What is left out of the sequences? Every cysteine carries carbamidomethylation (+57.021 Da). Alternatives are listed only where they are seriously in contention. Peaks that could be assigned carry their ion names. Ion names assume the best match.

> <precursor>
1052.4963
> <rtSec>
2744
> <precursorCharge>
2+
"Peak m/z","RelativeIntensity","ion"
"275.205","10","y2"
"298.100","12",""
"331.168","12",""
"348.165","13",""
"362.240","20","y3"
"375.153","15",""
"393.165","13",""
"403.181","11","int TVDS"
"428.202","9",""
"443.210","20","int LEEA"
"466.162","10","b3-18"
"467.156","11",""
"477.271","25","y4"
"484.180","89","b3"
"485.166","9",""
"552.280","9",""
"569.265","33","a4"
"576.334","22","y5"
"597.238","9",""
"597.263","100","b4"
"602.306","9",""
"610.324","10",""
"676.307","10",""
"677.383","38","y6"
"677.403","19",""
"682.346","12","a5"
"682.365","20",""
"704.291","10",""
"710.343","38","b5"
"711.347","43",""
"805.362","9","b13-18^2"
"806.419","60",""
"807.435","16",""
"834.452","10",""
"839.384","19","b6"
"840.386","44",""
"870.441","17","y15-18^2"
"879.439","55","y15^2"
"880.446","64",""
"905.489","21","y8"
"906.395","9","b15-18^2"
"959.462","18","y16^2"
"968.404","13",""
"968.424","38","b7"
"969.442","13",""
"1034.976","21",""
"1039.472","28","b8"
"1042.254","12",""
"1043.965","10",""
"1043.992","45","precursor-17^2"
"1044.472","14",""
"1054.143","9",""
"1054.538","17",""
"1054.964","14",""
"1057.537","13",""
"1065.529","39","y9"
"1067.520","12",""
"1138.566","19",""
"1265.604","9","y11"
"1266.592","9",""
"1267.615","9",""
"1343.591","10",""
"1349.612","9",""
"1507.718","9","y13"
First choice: WCHLLEEACIDTVDSKK (prob. 99%)
Modified residues: only the fixed ones; Calculated mass: 2102.9765 Da; Error: +0.7 ppm; Bond coverage: 14 of 16; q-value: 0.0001; Neutral mass: 2102.978 Da; Order not fixed by the main ion series: I10-D11

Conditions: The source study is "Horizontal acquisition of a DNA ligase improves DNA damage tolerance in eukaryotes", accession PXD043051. Biological source: Adineta vaga. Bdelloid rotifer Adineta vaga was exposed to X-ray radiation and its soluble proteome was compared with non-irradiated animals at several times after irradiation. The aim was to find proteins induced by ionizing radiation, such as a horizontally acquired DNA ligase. The sample: material: whole animal soluble protein extract. The protein sample was treated with trypsin for digestion. Acquired on timsTOF Pro.